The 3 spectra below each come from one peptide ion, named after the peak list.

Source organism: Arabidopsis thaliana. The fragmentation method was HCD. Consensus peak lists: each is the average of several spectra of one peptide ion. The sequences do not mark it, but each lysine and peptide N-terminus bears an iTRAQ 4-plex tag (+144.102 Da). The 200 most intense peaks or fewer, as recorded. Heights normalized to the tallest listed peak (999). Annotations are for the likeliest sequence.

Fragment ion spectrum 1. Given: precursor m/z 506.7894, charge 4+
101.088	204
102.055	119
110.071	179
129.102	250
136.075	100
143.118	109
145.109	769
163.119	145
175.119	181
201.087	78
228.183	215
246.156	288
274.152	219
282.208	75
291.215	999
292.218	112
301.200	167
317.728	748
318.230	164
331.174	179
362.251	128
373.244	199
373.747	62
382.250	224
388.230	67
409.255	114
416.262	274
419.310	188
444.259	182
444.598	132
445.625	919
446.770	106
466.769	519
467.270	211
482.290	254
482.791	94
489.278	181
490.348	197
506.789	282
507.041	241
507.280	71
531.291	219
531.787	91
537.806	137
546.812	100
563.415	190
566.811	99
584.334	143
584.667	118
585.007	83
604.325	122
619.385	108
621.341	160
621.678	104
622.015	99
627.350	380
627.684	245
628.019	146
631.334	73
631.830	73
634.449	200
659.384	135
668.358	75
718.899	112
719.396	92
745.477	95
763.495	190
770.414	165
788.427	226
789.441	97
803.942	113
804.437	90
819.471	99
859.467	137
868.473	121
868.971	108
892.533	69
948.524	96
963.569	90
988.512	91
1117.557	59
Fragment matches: 291.215 = y1 | 145.109 = tag ion | 317.728 = y3 2+ | 466.769 = b6 2+ | 246.156 = a1 | 506.789 = precursor 4+ | 416.262 = a3 | 482.290 = y6 2+ | 507.041 = precursor 4+ isotope | 382.250 = y4 2+ | 274.152 = b1 | 531.291 = b7 2+ | 467.270 = b6 2+ isotope | 634.449 = y3 | 373.244 = y4-H2O 2+ | 763.495 = y4 | 563.415 = y2 | 444.259 = b3 | 489.278 = internal TKD | 331.174 = b2 | 318.230 = y3 2+ isotope | 584.334 = y12 3+ | 537.806 = y7-H2O 2+ | 604.325 = y8 2+ | 102.055 = imm(E) | 584.667 = y12 3+ isotope | 409.255 = b5 2+ | 292.218 = y1 isotope | 446.770 = y5 2+ | 546.812 = y7 2+ | 566.811 = b8 2+ | 745.477 = y4-H2O | 482.791 = y6 2+ isotope | 531.787 = b7 2+ isotope | 963.569 = y6 | 585.007 = y12 3+ 2nd isotope | 201.087 = internal EA | 282.208 = y2 2+ | 631.334 = b9 2+ | 631.830 = b9 2+ isotope | 892.533 = y5 | 388.230 = internal KD | 373.747 = y4-H2O 2+ isotope
Suggested sequence: EGITKDEAEEAKK (confidence 99%)
Intensity explained: 59%

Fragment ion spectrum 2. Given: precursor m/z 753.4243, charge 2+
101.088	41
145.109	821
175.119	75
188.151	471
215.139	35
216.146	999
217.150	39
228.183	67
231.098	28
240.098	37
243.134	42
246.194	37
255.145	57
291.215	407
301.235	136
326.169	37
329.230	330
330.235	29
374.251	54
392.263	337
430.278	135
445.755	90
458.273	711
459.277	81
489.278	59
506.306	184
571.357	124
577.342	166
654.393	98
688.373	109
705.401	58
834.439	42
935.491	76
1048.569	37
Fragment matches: 216.146 = b1 | 145.109 = tag ion | 458.273 = b3 | 188.151 = a1 | 291.215 = y1 | 392.263 = y2 | 329.230 = b2 | 506.306 = y3 | 577.342 = y4 | 301.235 = a2 | 430.278 = a3 | 571.357 = b4 | 688.373 = y5-NH3 | 654.393 = b5-H2O | 459.277 = b3 isotope | 935.491 = y7 | 489.278 = y3-NH3 | 705.401 = y5 | 374.251 = y2-H2O | 243.134 = internal IE | 834.439 = y6 | 217.150 = b1 isotope | 1048.569 = y8 | 215.139 = internal LT | 330.235 = b2 isotope | 231.098 = internal TE
Suggested sequence: AIELTEQANTK (confidence 99%)
Intensity explained: 93%

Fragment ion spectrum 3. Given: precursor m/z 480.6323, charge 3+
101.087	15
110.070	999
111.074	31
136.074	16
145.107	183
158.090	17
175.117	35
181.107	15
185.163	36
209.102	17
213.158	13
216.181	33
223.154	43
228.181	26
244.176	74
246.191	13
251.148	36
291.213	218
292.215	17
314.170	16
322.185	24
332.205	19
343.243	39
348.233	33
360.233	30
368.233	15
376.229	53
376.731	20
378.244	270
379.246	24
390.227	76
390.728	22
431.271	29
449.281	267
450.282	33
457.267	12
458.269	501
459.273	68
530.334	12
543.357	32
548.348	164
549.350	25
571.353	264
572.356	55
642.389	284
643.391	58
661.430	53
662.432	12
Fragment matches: 110.070 = imm(H) | 458.269 = b3 | 642.389 = b5 | 378.244 = y2 | 449.281 = y3 | 571.353 = b4 | 291.213 = y1 | 145.107 = tag ion | 548.348 = y4 | 390.227 = b6 2+ | 244.176 = b1 | 459.273 = b3 isotope | 643.391 = b5 isotope | 572.356 = b4 isotope | 661.430 = y5 | 223.154 = internal HL-CO | 343.243 = b2 | 251.148 = internal HL | 185.163 = internal LV-CO | 450.282 = y3 isotope | 216.181 = a1 | 543.357 = a4 | 111.074 = imm(H) isotope | 360.233 = y2-H2O | 431.271 = y3-H2O | 549.350 = y4 isotope | 379.246 = y2 isotope | 322.185 = internal LAH | 390.728 = b6 2+ isotope | 292.215 = y1 isotope | 209.102 = internal AH | 181.107 = internal AH-CO | 213.158 = internal LV | 530.334 = y4-H2O | 662.432 = y5 isotope
Suggested sequence: VVDLAHLVASK (confidence 99%)
Intensity explained: 93%